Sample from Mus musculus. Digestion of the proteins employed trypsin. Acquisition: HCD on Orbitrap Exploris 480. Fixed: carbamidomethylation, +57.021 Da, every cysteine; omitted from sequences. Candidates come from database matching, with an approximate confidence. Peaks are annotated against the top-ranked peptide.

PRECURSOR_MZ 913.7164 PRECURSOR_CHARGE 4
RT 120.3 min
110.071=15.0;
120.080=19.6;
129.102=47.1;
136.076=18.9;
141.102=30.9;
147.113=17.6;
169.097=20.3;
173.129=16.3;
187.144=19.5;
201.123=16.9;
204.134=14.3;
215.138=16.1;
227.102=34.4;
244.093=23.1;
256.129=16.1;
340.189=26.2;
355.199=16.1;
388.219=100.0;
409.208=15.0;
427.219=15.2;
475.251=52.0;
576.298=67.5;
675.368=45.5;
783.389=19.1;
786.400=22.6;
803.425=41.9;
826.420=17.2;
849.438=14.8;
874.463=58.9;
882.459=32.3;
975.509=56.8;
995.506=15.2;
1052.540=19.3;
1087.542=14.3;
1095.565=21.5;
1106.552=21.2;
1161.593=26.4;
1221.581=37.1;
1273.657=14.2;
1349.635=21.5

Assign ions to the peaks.
110.071 Imm-H
129.102 y1-H2O
141.102 a2
147.113 y1
169.097 b2
173.129 internal-LS-CO
201.123 internal-LS
204.134 y2
227.102 internal-PE
244.093 internal-QD
256.129 b3
340.189 internal-IPE
355.199 b4
388.219 y4
427.219 internal-PEIS
475.251 y5
576.298 y6
675.368 y7
786.400 y8-NH3
803.425 y8
849.438 b24³⁺
874.463 y9
882.459 b17²⁺
975.509 y10
995.506 b19²⁺
1095.565 b21²⁺
1106.552 y11
1221.581 y12
1273.657 b24²⁺
1349.635 y13

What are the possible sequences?
1. APSVANIGSHCDLSLKIPEISIQDMTAQVTSPSGK	almost certain

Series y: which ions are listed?
y1, y2, y4, y5, y6, y7, y8, y9, y10, y11, y12 and y13.